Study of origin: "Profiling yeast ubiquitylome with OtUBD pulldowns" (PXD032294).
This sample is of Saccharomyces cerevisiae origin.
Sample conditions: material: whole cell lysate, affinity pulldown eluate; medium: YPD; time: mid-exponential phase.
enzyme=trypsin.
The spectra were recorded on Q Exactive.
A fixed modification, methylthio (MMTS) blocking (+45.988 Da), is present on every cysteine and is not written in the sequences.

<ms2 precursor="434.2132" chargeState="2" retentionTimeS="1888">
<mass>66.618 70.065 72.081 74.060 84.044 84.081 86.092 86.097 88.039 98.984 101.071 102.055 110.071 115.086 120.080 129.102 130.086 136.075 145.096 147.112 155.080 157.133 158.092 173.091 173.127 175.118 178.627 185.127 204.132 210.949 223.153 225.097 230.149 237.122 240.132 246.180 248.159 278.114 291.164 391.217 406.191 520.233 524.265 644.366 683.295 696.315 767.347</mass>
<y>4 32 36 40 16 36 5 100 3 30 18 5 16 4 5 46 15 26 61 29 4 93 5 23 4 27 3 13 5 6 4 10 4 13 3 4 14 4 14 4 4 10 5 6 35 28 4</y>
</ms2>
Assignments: 84.081 -> imm. K-NH3 | 86.097 -> imm. L/I | 88.039 -> imm. D | 129.102 -> y1-H2O | 130.086 -> y1-NH3 | 136.075 -> imm. Y | 147.112 -> y1 | 157.133 -> a2 | 185.127 -> b2 | 204.132 -> y2 | 291.164 -> y3 | 406.191 -> y4 | 520.233 -> y5 | 683.295 -> y6
Rank 1: AIYNDSGK - firm
Modified residues: none; Molecular formula: C37H58N10O14; Mass error: -1.8 ppm; Matched intensity: 49%; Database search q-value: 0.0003; Species: Saccharomyces cerevisiae; Observed mass: 866.412 Da; Order not fixed by the main ion series: A1-I2